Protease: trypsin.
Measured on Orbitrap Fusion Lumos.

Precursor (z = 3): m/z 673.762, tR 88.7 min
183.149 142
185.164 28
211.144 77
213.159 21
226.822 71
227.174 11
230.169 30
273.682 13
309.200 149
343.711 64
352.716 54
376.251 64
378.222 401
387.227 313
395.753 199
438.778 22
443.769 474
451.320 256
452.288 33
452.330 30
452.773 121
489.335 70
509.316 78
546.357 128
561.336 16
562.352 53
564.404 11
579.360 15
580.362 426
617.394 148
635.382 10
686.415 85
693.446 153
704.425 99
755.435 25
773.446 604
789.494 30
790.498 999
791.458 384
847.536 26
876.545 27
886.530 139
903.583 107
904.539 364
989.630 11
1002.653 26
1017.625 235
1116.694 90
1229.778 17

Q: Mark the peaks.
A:
  183.149 int(LP-CO)
  185.164 int(LV-CO)
  211.144 int(LP)
  213.159 int(LV)
  227.174 int(IL)
  376.251 b1
  395.753 y4++
  451.320 y1
  489.335 b2
  546.357 b3
  562.352 y2-H2O
  580.362 y2
  617.394 b4
  686.415 b5-H2O
  693.446 y3
  704.425 b5
  773.446 b6-H2O
  790.498 y4
  791.458 b6
  876.545 a7
  886.530 b7-H2O
  903.583 y5
  904.539 b7
  989.630 a8
  1002.653 y6
  1017.625 b8
  1116.694 b9
  1229.778 b10

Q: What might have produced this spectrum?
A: (+304.21)-ALGASSILVLPIEK(+304.21)
Reliability: high, 99%

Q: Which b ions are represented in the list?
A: b1, b2, b3, b4, b5, b6, b7, b8, b9 and b10.

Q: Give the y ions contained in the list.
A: y1, y2, y3, y4, y5 and y6.

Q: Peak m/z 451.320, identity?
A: m/z 451.320 corresponds to y1, i.e. the last residue (K), charge 1+.

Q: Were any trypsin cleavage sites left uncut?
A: Missed cleavages: none.